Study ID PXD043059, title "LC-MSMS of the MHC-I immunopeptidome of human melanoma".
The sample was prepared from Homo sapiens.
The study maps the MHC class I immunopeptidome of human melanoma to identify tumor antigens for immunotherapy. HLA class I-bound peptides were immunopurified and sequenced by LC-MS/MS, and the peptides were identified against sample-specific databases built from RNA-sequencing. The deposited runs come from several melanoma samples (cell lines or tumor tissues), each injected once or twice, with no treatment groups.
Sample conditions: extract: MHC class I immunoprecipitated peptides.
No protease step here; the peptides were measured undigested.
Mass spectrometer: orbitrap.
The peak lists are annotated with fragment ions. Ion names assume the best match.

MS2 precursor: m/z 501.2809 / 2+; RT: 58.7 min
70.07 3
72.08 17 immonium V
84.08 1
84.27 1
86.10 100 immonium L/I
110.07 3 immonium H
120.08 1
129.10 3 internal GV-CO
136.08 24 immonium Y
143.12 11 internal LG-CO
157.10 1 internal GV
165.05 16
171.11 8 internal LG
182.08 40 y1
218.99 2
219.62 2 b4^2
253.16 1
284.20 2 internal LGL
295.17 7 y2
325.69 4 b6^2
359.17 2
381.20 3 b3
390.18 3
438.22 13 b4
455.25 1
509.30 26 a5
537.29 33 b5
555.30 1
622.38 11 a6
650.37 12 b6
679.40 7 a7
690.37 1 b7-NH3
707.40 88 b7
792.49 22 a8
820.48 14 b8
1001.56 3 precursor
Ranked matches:
#1 RSHGVLGLY (0.99)
Calculated mass: 1000.5454 Da
Bond coverage: 6 of 8
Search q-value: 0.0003
Protein match: Tricarboxylate transport protein, mitochondrial (SLC25A1, P53007)
Protein positions: 76-84
Protein's organism: Homo sapiens
Observed mass: 1000.547 Da